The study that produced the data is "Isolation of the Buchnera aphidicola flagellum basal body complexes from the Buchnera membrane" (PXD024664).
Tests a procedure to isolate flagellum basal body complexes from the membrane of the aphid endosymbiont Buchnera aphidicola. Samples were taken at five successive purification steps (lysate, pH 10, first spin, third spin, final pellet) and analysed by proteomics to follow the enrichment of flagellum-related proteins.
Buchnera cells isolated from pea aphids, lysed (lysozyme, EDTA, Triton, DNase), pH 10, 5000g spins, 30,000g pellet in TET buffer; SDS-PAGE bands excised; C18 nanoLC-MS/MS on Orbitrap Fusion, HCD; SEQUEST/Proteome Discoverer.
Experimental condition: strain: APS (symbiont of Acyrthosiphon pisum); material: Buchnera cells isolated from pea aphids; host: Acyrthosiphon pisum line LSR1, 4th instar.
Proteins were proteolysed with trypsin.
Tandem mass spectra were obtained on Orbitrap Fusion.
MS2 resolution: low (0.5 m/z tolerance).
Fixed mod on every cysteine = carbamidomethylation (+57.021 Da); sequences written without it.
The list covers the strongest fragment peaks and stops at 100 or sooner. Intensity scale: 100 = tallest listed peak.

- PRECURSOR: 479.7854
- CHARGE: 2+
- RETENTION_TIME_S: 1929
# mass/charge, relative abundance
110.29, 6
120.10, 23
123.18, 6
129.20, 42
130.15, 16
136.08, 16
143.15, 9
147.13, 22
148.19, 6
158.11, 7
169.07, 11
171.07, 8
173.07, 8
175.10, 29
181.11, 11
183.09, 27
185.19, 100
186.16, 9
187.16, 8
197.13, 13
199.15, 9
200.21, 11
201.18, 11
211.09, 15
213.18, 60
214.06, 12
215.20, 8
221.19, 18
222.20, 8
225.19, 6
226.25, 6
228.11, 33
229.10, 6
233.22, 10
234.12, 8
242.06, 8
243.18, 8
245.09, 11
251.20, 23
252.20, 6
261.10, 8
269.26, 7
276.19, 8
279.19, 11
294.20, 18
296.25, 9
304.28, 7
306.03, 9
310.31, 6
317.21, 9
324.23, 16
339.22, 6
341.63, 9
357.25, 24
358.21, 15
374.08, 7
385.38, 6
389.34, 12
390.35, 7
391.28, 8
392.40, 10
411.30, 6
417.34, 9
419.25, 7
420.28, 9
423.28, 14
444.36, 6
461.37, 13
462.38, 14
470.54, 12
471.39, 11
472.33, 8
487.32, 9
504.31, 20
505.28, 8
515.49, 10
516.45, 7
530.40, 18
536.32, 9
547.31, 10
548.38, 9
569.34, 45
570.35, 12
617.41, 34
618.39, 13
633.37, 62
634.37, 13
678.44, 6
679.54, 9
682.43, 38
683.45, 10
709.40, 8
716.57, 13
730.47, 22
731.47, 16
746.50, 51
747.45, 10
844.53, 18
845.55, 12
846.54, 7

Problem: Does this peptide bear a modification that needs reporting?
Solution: Yes - oxidation on M5.

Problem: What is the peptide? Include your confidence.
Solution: LVLPM[Oxidation]LEK 99%

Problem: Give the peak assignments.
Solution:
| m/z | ion |
|---|---|
| 147.13 | y1 |
| 276.19 | y2 |
| 389.34 | y3 |
| 536.32 | y4 |
| 633.37 | y5 |
| 746.50 | y6 |
| 213.18 | b2 |
| 423.28 | b4 |
| 129.20 | y1-H2O |
| 185.19 | a2 |
| 634.37 | y5+i |
| 747.45 | y6+i |